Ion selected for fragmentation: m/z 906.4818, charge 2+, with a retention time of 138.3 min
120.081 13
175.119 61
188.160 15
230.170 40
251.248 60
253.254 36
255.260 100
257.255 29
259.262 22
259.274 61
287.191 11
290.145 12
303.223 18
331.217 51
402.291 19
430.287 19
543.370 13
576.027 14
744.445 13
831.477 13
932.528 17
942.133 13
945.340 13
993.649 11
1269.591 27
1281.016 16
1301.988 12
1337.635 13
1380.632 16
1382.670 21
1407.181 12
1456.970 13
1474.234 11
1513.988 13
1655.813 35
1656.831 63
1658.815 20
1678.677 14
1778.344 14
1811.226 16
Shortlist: {"[TMT6plex]-TVLSGGSTMFAGIADR": "99%"}
Modifications: a TMT 6/10/11-plex tag on the N-terminus
Backbone bonds with an ion: 8 of 15
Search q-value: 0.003
Protein match: Actin beta/gamma 1 (MGAL_10B046341, A0A8B6ERS1)
Position in protein: 298-313
Neutral mass: 1810.949 Da
Order not shown by the fragments: S4-G6, M9-A14
Ion assignments: F immonium = 120.081 | y1+ = 175.119 | tag ion = 230.170 | y2+ = 290.145 | a1+ = 303.223 | b1+ = 331.217 | a2+ = 402.291 | b2+ = 430.287 | b3+ = 543.370 | b6+ = 744.445 | b7+ = 831.477 | b8+ = 932.528 | y13+ = 1269.591 | y14+ = 1382.670

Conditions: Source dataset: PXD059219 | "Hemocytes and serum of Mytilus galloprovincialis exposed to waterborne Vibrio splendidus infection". Biological source: Mytilus galloprovincialis. Mediterranean mussels were challenged with waterborne Vibrio splendidus for 24 hours and hemolymph proteomes were compared with unchallenged controls. Hemocytes and serum were analysed separately, each as a TMT 10-plex of 5 control and 5 infected pools, fractionated into 8 high-pH fractions. Recorded for this sample: run type: fraction series; material: hemocytes; tmt mix: 5 control and 5 Vibrio splendidus infected pools; fraction: high pH fraction 7. Digestion was done with trypsin. Acquisition was done on LTQ Orbitrap Elite.